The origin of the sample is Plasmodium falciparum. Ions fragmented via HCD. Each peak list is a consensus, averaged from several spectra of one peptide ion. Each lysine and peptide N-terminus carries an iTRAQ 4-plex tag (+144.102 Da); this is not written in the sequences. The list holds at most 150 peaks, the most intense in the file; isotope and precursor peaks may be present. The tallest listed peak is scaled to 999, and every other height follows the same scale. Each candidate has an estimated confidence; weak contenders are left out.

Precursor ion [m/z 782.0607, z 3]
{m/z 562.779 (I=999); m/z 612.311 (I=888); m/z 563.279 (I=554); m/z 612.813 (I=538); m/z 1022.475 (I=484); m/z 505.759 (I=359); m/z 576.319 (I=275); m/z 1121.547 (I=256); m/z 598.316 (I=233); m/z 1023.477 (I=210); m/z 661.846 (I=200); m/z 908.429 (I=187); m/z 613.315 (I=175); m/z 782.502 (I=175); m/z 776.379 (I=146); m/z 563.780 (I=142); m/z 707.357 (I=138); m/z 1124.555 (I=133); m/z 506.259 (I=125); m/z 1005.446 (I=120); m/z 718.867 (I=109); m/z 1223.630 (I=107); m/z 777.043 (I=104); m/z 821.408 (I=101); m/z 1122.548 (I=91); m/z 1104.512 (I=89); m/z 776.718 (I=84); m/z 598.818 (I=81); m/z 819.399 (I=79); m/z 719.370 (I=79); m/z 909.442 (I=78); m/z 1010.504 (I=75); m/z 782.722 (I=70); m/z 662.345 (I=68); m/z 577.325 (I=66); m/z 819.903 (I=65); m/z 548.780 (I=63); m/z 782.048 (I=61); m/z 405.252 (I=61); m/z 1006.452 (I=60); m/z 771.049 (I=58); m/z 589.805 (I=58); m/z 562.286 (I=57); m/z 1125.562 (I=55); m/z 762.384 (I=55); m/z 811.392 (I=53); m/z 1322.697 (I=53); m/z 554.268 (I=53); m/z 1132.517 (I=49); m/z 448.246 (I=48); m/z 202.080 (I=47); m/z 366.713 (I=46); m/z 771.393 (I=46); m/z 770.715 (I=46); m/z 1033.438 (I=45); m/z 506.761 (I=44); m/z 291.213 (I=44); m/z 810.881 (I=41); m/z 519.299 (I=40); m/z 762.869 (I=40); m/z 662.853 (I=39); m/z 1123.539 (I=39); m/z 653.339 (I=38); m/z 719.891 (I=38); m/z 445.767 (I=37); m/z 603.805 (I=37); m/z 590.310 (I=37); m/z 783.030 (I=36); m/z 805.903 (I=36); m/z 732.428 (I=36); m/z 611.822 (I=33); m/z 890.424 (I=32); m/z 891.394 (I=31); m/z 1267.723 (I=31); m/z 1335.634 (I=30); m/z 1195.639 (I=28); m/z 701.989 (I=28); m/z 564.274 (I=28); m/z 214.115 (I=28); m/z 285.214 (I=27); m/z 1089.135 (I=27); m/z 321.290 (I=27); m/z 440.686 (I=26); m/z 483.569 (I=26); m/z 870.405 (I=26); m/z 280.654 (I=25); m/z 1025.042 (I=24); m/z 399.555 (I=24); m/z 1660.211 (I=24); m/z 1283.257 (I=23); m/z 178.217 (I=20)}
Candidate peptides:
1) KSNNYDNVVNSNMGNNK (0.99)
Modified residues: only the fixed ones
Molecular formula: C88[13C]9H158N29[15N]3O33S
Bonds covered: 13 of 16
Fragment assignments:
202.080  SN internal
214.115  NV internal
291.213  y1
366.713  b4^2
405.252  y2
448.246  b5^2
505.759  b6^2
506.259  b6^2 iso1
506.761  b6^2 iso2
519.299  y3
554.268  b7-17^2
562.779  b7^2
563.279  b7^2 iso1
563.780  b7^2 iso2
564.274  b7^2 iso3
576.319  y4
577.325  y4 iso1
603.805  b8-17^2
612.311  b8^2
612.813  b8^2 iso1
613.315  b8^2 iso2
653.339  b9-17^2
661.846  b9^2
662.345  b9^2 iso1
662.853  b9^2 iso2
707.357  y5
718.867  b10^2
719.370  b10^2 iso1
732.428  b4
762.384  b11^2
776.379  precursor-17^3
776.718  precursor-17^3 iso1
777.043  precursor-17^3 iso2
782.048  precursor^3
810.881  b12-17^2
811.392  b12-17^2 iso1
819.399  b12^2
819.903  b12^2 iso1
821.408  y6
890.424  y7-18
891.394  y7-17
908.429  y7
909.442  y7 iso1
1005.446  y8-17
1006.452  y8-17 iso1
1010.504  b6
1022.475  y8
1023.477  y8 iso1
1104.512  y9-17
1121.547  y9
1122.548  y9 iso1
1123.539  y9 iso2
1124.555  b7
1125.562  b7 iso1
1195.639  a8
1223.630  b8
1322.697  b9